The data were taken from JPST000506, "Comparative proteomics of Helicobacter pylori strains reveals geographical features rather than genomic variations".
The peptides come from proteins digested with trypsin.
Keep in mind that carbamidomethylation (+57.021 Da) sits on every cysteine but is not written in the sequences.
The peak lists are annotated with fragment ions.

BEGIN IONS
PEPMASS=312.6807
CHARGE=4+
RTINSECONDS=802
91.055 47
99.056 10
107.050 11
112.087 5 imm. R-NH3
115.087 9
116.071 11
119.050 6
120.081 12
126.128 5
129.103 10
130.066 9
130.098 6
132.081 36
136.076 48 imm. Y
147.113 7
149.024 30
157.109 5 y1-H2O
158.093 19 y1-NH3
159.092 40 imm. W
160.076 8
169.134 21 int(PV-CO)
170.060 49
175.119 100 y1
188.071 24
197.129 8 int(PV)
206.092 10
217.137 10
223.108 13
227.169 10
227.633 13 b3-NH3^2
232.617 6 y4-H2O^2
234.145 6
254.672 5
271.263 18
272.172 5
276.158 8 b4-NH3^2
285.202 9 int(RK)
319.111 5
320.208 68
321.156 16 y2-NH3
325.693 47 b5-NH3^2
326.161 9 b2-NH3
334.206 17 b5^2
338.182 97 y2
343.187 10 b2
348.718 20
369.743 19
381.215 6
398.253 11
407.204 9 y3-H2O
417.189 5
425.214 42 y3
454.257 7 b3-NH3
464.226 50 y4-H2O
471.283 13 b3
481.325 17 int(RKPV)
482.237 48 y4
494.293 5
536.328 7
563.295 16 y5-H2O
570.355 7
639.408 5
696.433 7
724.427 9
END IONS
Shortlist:
1. WRKPVVGSYR | very strong
Modifications: none | Elemental formula: C58H90N18O13 | Precursor mass error: +0.2 ppm | Share of listed intensity explained: 56% | Bonds covered: 7 of 9 | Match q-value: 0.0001 | Neutral mass: 1246.694 Da